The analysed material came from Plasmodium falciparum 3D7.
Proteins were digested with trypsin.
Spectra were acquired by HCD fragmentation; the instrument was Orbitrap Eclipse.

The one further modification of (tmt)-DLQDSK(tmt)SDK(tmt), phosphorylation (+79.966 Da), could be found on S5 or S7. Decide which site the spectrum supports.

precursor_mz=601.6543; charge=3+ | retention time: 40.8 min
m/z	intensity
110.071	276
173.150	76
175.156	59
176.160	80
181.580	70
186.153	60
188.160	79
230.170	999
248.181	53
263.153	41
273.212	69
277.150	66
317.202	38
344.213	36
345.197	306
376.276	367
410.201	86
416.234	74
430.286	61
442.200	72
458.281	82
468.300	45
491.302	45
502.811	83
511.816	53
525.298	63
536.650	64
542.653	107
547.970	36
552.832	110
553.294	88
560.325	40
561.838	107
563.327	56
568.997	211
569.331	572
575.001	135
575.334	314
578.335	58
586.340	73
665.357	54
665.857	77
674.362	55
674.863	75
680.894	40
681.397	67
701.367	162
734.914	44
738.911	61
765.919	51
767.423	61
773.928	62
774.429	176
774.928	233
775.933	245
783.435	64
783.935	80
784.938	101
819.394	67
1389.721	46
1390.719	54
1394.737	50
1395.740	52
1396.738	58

S5 fits y4²⁺ at 468.300 and y3 at 578.335; the alternative, S7, fails to. So it is S5: (tmt)-DLQDS(ph)K(tmt)SDK(tmt).

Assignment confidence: 0.98
Interpreted peaks:
230.170: whole tag
317.202: a1
345.197: b1
376.276: y1
430.286: a2
458.281: b2
468.300: y4²⁺
491.302: y2
502.811: y5-H3PO4²⁺
560.325: y3-H2O
568.997: p-H3PO4³⁺
578.335: y3
586.340: b3
665.357: b8-H3PO4²⁺
665.857: b8-H3PO4²⁺ isotope
680.894: y8-H3PO4²⁺
701.367: b4